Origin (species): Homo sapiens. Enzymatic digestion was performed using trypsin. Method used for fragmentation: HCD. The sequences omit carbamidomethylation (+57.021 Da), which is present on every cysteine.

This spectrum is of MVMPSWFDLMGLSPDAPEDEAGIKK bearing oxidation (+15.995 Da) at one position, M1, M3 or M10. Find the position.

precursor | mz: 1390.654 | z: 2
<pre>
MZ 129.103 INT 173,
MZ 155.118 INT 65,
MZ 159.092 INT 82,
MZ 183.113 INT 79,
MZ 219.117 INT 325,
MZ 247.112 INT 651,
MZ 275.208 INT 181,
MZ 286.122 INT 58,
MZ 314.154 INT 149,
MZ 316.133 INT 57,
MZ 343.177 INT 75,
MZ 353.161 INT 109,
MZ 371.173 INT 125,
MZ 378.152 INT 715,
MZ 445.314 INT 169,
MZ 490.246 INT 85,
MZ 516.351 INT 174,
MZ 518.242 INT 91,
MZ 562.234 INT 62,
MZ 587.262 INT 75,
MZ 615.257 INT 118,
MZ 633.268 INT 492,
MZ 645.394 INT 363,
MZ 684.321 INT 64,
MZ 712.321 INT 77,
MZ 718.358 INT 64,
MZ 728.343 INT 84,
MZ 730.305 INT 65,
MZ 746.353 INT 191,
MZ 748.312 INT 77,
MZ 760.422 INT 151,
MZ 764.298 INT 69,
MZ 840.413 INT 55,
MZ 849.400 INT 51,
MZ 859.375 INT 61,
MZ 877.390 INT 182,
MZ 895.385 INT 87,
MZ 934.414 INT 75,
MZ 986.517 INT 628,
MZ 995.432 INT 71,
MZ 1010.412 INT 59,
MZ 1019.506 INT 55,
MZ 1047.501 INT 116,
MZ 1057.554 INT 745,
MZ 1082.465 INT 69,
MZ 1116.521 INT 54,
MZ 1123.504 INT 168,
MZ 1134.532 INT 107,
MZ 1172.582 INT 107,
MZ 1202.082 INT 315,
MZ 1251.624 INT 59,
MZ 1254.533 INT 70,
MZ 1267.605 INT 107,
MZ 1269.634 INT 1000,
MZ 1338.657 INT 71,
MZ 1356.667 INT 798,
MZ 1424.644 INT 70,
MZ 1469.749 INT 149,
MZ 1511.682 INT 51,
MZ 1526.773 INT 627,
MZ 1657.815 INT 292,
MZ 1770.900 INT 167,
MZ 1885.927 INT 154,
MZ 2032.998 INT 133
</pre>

The site is M1: M(+15.99)VMPSWFDLMGLSPDAPEDEAGIKK. There is a fit between b2 at 247.112 and y23++ at 1267.605 and M1, and none between b2 at 247.112 and y23++ at 1267.605 and M3. Supporting ion data: b2 at 247.112, b3 at 378.152 and y22++ at 1202.082. Fit: M1, not M10.

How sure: 99%
Fragment matches:
129.103  y1-H2O
159.092  imm(W)
183.113  b2-CH4SO
219.117  a2
247.112  b2
275.208  y2
314.154  b3-CH4SO
316.133  MPS internal
353.161  PSW-H2O internal
371.173  PSW internal
378.152  b3
445.314  y4
516.351  y5
518.242  PSWF internal
562.234  b5
633.268  PSWFD internal
645.394  y6
684.321  b6-CH4SO
730.305  b6-H2O
746.353  PSWFDL internal
748.312  b6
760.422  y7
895.385  b7
986.517  y9
1010.412  b8
1057.554  y10
1123.504  b9
1172.582  y11
1202.082  y22++
1251.624  y12-H2O
1254.533  b10
1267.605  y23++
1269.634  y12
1338.657  y13-H2O
1356.667  y13
1424.644  b12
1469.749  y14
1511.682  b13
1526.773  y15
1657.815  y16
1770.900  y17
1885.927  y18
2032.998  y19